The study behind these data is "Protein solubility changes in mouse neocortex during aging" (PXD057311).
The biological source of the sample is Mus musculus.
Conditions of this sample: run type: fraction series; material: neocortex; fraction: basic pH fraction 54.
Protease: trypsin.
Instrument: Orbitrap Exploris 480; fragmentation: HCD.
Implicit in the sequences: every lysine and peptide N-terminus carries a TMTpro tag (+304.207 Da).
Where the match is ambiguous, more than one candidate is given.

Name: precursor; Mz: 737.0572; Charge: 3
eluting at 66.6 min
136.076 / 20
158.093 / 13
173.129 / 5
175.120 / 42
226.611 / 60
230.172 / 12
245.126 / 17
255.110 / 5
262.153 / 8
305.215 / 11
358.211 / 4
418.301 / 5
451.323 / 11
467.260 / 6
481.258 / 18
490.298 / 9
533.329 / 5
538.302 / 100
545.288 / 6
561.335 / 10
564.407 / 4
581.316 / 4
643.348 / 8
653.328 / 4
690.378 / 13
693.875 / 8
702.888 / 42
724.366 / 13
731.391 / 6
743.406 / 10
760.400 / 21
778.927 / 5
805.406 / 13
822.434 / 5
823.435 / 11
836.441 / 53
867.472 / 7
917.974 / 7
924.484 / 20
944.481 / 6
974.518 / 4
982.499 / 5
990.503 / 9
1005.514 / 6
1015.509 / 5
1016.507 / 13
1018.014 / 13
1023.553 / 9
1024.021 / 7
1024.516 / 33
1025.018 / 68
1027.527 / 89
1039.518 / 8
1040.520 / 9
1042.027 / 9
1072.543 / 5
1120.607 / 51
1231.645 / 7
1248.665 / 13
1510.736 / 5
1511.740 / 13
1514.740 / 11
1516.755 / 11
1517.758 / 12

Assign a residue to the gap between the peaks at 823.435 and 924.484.
The residue matching the gap of 101.049 is threonine (T), residue mass 101.048.

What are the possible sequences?
GQAEDRQPVTVADYISR, probability 90%

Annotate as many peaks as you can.
y1 at 175.12 | y2 at 262.15 | y4 at 538.30 | y5 at 653.33 | y6 at 724.37 | y7 at 823.44 | y8 at 924.48 | y9 at 1023.55 | y10 at 1120.61 | y11 at 1248.67 | y12++ at 702.89 | y13++ at 760.40 | b2 at 490.30 | b3 at 561.34 | b4 at 690.38 | b5 at 805.41 | b6++ at 481.26 | b7++ at 545.29 | b9++ at 643.35 | b10++ at 693.88 | b11++ at 743.41 | b12++ at 778.93 | b13++ at 836.44 | b14++ at 917.97 | b15++ at 974.52 | y1-NH3 at 158.09 | y2-NH3 at 245.13 | y3-NH3 at 358.21 | y11-NH3 at 1231.65 | b6-NH3 at 944.48 | b7-NH3 at 1072.54 | parent-NH3+++ at 731.39 | imm(Y) at 136.08 | cleaved tag at 305.22

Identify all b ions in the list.
b2, b3, b4, b5, b6, b7, b9, b10, b11, b12, b13, b14 and b15.